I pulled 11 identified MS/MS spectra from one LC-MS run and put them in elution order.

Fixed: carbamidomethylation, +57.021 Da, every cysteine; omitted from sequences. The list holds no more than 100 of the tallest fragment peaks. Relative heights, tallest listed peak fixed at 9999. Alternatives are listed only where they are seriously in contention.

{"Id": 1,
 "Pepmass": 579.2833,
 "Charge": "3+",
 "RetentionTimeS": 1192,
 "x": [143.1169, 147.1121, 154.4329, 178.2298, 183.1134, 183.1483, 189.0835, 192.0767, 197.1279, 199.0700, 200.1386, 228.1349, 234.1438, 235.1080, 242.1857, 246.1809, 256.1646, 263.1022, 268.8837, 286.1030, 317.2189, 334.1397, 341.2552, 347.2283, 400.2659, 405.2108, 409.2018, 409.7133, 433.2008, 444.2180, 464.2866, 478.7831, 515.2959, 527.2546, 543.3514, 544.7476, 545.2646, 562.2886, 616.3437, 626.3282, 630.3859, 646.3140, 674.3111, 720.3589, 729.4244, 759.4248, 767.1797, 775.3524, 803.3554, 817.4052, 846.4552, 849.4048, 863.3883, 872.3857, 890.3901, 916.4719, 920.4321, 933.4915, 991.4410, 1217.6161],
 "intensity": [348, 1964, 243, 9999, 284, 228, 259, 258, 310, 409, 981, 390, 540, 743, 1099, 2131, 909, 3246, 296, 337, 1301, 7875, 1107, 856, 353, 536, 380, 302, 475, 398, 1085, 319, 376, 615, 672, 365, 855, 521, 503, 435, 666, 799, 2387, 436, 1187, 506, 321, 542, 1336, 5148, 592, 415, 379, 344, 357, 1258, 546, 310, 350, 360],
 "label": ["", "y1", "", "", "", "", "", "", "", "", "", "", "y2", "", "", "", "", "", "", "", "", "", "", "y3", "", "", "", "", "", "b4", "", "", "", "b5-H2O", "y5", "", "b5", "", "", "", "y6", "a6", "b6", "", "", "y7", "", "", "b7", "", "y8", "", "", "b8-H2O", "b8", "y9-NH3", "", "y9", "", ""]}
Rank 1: REASTEESSESPVLSK
Confidence in the match: confident, 99%
Formula: C70H118N20O31
Matched intensity: 23%
Residues whose order the peaks leave open: R1-S4, P12-V13

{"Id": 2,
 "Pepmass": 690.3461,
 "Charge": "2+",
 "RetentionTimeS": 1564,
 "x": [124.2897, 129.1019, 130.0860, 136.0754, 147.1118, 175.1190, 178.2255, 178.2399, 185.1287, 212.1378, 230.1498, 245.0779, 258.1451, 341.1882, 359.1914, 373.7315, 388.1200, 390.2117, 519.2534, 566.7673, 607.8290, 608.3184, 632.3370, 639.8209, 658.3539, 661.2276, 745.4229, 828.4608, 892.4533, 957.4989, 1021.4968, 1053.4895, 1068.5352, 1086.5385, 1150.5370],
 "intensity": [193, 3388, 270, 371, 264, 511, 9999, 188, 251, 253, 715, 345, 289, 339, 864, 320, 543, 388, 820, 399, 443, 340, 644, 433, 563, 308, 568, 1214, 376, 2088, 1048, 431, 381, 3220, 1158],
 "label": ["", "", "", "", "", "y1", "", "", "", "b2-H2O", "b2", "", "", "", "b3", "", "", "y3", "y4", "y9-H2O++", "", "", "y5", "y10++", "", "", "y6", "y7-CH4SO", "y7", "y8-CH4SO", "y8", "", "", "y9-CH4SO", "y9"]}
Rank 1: TKEEM[+15.9949]LLETNR
Confidence in the match: confident, 99%
Formula: C56H98N16O22S
Matched intensity: 43%
Residues whose order the peaks leave open: T9-N10

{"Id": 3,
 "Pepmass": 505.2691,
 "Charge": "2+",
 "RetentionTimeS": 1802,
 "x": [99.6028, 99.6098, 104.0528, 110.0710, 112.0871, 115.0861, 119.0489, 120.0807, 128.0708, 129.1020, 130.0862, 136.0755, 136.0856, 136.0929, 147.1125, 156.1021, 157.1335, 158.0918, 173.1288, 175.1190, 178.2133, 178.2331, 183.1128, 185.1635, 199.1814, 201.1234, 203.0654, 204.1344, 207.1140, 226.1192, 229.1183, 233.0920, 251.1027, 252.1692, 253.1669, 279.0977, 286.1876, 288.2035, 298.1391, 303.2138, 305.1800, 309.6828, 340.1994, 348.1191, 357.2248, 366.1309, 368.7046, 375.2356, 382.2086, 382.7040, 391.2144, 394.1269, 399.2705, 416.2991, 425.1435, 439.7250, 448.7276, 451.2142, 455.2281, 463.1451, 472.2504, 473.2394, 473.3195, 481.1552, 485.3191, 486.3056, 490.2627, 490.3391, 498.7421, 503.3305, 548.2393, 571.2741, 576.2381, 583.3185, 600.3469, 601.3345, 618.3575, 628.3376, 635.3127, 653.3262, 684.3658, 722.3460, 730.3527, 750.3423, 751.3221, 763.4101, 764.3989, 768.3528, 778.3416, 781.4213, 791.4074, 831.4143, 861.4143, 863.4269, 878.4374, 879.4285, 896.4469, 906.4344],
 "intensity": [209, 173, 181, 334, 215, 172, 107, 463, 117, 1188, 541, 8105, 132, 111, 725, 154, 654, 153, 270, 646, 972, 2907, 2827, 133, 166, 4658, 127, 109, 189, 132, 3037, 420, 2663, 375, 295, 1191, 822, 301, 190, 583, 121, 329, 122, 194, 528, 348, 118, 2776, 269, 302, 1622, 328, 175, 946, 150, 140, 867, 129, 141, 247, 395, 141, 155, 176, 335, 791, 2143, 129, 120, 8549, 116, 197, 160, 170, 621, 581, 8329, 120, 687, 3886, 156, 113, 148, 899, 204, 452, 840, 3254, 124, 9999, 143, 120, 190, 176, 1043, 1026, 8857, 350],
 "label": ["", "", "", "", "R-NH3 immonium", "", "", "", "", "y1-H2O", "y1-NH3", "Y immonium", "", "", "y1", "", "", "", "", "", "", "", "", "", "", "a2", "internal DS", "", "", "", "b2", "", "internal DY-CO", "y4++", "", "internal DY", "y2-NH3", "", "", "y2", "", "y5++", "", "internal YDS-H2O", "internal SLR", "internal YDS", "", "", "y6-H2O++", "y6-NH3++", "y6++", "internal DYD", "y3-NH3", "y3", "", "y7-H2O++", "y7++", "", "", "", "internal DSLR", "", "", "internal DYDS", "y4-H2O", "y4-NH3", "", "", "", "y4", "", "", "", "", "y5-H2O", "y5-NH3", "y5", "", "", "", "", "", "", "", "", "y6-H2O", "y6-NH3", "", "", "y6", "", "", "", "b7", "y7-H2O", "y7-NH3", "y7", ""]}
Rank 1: LDYDSLRK
Confidence in the match: confident, 99%
Formula: C44H72N12O15
Matched intensity: 71%
Residues whose order the peaks leave open: none

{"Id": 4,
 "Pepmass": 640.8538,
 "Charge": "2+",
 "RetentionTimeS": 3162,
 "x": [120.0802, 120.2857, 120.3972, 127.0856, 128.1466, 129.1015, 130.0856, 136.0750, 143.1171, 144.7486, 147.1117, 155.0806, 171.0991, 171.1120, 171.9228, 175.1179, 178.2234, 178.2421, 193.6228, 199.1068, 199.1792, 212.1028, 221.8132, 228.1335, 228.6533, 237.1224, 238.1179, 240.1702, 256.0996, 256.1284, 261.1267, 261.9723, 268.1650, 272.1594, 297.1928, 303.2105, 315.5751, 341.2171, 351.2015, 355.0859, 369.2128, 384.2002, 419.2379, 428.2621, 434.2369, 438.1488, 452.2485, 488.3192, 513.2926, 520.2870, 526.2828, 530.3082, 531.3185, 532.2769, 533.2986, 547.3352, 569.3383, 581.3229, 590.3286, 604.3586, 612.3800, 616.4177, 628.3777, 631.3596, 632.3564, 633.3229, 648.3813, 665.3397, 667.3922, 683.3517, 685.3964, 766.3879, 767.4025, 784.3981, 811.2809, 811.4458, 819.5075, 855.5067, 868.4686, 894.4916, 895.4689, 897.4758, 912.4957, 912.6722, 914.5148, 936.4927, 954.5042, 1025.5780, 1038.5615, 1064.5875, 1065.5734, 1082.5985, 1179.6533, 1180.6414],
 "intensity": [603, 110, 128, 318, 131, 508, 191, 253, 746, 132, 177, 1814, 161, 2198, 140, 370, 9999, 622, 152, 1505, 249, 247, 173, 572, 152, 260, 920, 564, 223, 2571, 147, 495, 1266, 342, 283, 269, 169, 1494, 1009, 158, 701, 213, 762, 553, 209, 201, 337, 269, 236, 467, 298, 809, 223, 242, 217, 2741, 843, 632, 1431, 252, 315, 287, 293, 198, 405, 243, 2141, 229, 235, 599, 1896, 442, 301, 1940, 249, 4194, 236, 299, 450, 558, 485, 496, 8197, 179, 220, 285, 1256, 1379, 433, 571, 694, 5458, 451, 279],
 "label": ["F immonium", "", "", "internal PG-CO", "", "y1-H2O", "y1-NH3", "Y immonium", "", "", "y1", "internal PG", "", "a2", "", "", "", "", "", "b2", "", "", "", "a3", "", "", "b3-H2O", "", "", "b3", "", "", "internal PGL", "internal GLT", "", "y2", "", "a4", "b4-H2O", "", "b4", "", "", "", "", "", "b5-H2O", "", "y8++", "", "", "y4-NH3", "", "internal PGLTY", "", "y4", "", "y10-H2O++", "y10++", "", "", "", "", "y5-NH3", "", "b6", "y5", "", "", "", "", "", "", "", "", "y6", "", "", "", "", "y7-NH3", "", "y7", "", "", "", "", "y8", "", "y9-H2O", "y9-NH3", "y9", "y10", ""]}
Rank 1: TPGLTYTPFRK
Confidence in the match: confident, 99%
Formula: C60H93N15O16
Matched intensity: 59%
Residues whose order the peaks leave open: P8-F9

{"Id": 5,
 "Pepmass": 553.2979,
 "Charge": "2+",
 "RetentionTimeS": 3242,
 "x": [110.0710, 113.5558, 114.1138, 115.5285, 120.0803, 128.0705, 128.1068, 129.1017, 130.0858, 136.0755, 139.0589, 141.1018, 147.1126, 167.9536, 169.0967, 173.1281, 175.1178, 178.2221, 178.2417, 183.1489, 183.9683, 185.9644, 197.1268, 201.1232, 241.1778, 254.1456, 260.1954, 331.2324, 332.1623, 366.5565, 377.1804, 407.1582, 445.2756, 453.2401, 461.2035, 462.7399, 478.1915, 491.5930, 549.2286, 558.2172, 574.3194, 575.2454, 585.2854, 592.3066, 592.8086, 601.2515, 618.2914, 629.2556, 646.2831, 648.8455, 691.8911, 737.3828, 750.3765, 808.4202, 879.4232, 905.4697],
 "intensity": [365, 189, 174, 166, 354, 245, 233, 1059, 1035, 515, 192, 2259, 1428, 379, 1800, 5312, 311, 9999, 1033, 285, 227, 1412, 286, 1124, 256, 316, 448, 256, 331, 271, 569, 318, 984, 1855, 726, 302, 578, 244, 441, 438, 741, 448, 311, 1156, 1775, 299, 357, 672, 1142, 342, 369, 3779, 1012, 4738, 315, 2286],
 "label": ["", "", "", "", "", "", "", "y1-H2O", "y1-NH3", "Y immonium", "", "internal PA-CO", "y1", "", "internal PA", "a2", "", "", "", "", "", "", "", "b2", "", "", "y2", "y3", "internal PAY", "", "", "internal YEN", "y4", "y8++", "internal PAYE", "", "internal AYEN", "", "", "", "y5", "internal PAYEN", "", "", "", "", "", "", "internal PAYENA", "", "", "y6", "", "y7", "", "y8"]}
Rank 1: SIPAYENALK
Confidence in the match: confident, 99%
Formula: C50H80N12O16
Matched intensity: 57%
Residues whose order the peaks leave open: S1-I2

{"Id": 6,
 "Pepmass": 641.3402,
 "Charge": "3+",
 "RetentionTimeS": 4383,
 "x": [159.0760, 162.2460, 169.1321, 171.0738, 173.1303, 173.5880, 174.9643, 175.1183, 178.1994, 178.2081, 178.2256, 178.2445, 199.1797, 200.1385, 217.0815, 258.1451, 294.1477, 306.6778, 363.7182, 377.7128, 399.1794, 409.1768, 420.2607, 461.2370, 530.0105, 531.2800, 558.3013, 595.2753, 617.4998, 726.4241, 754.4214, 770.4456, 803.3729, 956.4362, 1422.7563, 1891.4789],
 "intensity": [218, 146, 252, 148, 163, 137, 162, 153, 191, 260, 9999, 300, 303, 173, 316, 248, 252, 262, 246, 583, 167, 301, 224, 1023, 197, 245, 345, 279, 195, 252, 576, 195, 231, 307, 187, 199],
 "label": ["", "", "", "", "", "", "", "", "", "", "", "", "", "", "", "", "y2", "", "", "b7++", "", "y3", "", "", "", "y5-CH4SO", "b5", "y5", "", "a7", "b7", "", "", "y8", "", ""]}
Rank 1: RKGTDPVIVDFVSVDM[+15.9949]K
Confidence in the match: fairly confident, 90%
Formula: C84H140N22O27S
Matched intensity: 16%
Residues whose order the peaks leave open: R1-D5, P6-V7, I8-V9, D10-V12, S13-V14, M16-K17

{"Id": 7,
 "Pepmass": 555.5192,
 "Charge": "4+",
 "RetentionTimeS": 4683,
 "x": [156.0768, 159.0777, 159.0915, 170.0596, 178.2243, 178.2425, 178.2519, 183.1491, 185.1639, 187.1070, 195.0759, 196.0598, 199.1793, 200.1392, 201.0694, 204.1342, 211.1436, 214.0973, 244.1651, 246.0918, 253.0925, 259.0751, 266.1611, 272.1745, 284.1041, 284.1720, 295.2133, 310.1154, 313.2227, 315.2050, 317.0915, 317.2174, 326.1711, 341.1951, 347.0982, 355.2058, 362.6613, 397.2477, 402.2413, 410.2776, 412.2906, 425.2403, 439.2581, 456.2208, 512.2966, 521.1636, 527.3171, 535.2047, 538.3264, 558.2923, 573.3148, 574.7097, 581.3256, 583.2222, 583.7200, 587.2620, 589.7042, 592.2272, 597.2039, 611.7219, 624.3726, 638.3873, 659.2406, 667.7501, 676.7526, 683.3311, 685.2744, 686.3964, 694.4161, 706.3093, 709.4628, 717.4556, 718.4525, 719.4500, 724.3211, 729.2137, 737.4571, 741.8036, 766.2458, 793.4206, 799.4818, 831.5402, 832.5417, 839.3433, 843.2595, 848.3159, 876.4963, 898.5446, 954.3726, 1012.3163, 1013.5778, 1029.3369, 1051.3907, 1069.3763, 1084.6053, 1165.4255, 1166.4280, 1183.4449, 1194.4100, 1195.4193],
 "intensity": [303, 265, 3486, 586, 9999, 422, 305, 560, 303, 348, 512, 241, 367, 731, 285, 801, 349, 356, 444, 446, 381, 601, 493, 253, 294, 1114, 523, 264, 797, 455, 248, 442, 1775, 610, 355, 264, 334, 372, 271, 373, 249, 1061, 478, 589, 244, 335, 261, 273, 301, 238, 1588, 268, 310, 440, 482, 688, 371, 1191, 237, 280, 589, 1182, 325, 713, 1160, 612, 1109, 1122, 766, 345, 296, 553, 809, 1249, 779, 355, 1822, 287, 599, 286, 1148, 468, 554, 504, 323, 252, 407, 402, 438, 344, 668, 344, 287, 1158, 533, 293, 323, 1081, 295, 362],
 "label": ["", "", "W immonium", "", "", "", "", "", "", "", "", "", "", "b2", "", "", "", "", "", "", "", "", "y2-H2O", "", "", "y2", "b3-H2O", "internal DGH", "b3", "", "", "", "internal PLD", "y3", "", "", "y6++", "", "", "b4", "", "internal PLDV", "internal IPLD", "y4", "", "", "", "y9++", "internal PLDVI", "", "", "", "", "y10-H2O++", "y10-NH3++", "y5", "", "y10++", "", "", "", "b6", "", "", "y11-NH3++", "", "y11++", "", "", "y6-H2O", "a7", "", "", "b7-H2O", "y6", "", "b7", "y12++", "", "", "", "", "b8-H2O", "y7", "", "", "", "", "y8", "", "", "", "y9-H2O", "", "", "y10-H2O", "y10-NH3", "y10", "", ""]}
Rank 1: AKIPLDVIWNDDDHMDGHK
Confidence in the match: confident, 99%
Formula: C97H147N27O31S
Matched intensity: 42%
Residues whose order the peaks leave open: A1-K2, L5-D6, H18-K19

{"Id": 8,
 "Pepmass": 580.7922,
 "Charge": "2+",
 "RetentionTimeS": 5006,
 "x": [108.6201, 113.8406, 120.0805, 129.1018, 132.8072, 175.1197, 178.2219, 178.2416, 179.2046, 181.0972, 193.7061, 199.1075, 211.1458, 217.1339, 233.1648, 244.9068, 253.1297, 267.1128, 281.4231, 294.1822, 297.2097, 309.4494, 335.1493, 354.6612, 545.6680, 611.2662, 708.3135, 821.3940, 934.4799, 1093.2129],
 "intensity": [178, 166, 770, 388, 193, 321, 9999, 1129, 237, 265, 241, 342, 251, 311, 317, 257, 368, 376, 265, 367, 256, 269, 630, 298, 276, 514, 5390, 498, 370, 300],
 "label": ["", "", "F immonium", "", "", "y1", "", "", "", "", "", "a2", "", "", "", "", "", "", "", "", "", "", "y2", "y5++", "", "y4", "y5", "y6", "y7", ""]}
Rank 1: EPLLPFECR
Confidence in the match: confident, 99%
Formula: C52H81N13O15S
Matched intensity: 36%
Residues whose order the peaks leave open: E1-P2, F6-E7

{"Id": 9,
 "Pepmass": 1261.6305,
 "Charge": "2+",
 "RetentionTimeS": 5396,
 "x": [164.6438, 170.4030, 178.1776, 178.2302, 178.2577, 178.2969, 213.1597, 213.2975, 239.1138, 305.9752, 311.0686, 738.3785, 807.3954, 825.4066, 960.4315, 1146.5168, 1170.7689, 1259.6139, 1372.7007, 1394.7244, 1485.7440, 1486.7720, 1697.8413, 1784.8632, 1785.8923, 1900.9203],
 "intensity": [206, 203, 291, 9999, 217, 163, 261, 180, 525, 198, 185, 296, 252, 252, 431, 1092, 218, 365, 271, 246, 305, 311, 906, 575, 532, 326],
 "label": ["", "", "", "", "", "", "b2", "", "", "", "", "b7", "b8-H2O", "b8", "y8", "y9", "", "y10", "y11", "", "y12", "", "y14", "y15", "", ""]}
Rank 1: IVATHTDSPDILIWNTETQPDR
Confidence in the match: fairly confident, 90%
Formula: C110H172N30O38
Matched intensity: 27%
Residues whose order the peaks leave open: I1-V2, A3-D7, P9-D10, N15-R22

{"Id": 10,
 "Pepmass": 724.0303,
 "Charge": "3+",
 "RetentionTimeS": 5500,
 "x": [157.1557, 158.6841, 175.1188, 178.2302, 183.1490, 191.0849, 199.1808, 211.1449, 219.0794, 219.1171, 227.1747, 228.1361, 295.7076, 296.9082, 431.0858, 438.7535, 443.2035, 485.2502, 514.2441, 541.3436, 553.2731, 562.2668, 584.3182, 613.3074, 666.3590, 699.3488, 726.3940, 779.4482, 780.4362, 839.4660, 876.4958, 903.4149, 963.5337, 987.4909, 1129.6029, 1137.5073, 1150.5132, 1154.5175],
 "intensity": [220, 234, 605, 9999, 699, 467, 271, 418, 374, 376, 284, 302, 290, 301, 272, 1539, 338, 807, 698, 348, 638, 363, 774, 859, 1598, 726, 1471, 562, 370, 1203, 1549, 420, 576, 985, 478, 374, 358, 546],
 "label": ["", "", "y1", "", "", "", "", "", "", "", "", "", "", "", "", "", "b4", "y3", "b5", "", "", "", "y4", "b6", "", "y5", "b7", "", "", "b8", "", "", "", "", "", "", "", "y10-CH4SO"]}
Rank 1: AYAHAVLLLNSNGM[+15.9949]DVFYR
Confidence in the match: confident, 99%
Formula: C98H148N26O28S
Matched intensity: 25%
Residues whose order the peaks leave open: A1-H4, L9-M14, F17-Y18

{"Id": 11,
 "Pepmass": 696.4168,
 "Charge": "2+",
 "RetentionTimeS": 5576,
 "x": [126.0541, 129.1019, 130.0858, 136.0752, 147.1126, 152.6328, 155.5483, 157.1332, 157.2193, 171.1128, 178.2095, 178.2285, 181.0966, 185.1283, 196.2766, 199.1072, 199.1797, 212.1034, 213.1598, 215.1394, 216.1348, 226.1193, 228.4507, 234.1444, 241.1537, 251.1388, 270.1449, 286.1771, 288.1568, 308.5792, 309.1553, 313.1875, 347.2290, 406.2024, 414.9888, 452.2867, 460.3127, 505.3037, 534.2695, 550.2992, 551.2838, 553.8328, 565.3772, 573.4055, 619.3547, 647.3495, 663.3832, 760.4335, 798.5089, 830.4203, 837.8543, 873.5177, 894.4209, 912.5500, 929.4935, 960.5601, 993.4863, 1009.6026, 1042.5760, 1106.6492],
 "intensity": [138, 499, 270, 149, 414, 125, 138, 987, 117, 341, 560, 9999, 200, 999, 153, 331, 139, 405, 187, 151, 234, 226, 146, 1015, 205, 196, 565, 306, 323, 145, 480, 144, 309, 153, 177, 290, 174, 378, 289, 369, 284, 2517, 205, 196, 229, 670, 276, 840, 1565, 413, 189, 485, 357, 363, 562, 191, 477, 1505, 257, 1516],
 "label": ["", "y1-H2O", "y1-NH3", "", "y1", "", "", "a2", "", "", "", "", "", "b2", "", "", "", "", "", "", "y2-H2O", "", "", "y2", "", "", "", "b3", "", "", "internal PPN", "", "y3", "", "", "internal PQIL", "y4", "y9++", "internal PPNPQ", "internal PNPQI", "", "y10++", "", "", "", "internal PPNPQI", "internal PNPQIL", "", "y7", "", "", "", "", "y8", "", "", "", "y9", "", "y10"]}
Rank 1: ALTPPNPQILLSK
Confidence in the match: confident, 99%
Formula: C64H110N16O18
Matched intensity: 43%
Residues whose order the peaks leave open: A1-L2, P7-I9
Probable second peptide in the scan: SSLLVDDLGSM[+15.9949]LK (2+, m/z 697.37): b3 288.1568, y5 551.2838, y8 894.4209, y9 993.4863

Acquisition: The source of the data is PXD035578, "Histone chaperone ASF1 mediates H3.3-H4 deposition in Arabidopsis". The sample was obtained from Arabidopsis thaliana. The study asks whether the Arabidopsis histone chaperone ASF1 works with the HIRA (H3.3) or CAF-1 (H3.1) deposition pathway. Immunoprecipitation-mass spectrometry of tagged ASF1A and ASF1B from inflorescences identified interacting proteins, alongside genetic, chromatin and transcriptomic analyses of asf1 mutants. Co-immunoprecipitation of epitope-tagged ASF1 from young inflorescences; urea digestion with Lys-C and trypsin; C18 desalting; 140 min nano-LC gradient on an in-house ReproSil C18 column; Orbitrap Fusion/Lumos MS/MS. The sample: strain: Col-0; method: IP-MS, 140 min gradient, Orbitrap. Protein digestion was performed with trypsin. Fragmentation technique: HCD.